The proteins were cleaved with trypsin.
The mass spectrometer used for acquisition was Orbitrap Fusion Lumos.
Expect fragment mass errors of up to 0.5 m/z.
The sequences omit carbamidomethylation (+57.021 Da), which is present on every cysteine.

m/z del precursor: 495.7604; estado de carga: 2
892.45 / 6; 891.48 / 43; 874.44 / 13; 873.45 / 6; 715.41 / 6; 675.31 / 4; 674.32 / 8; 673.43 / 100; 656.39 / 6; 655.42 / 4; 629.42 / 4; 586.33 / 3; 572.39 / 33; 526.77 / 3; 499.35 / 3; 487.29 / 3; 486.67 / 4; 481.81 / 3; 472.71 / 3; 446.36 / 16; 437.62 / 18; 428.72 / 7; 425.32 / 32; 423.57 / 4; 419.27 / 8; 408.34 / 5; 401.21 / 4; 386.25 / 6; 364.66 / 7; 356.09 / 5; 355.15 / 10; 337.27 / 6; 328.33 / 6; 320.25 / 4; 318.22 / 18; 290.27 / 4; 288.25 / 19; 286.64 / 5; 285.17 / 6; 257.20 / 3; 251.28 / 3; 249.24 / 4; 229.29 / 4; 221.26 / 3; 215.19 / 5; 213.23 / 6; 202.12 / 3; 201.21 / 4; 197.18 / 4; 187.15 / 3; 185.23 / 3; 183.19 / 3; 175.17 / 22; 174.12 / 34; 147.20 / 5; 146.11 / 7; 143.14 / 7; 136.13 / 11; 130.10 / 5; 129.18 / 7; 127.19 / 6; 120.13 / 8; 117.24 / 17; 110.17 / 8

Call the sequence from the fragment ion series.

A neutral mass of 989.506 Da follows from the precursor at m/z 495.7604 with charge 2+.

The y ladder begins at 19.018 (water plus a proton) and is read from the C-terminus:
y1 175.17: +156.15 = R
y2 288.25: +113.08 = L/I
y3 425.32: +137.07 = H
y4 572.39: +147.07 = F
y5 673.43: +101.04 = T
y 891.48: +218.05 = a gap consistent with A + F, or A + M(+15.99), or M + S
Mass difference, last y ion to MH+: 99.03 = V

b series (read from the N-terminus; start 1.007, a proton):
b2 318.22: +317.21 = a gap consistent with M + W
b3 419.27: +101.05 = T

Together the steps give V<218.05>TFHLR, with each open stretch written as its mass. Read L as L or I.

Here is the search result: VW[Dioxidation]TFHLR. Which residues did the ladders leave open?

218.05 Da is W[Dioxidation], whose residues add up to 218.069.
Total: 989.508 Da calculated, 989.506 Da from the precursor.

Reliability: good
Explained peaks:
Imm-H: 110.17
Imm-F: 120.13
y1: 175.17
y2: 288.25
a2: 290.27
b2: 318.22
y5^2: 337.27
b3-H2O: 401.21
y3-NH3: 408.34
b3: 419.27
y3: 425.32
y6^2: 446.36
y4: 572.39
y5-H2O: 655.42
y5-NH3: 656.39
y5: 673.43
y5 13C: 674.32
y6-H2O: 873.45
y6-NH3: 874.44
y6: 891.48
y6 13C: 892.45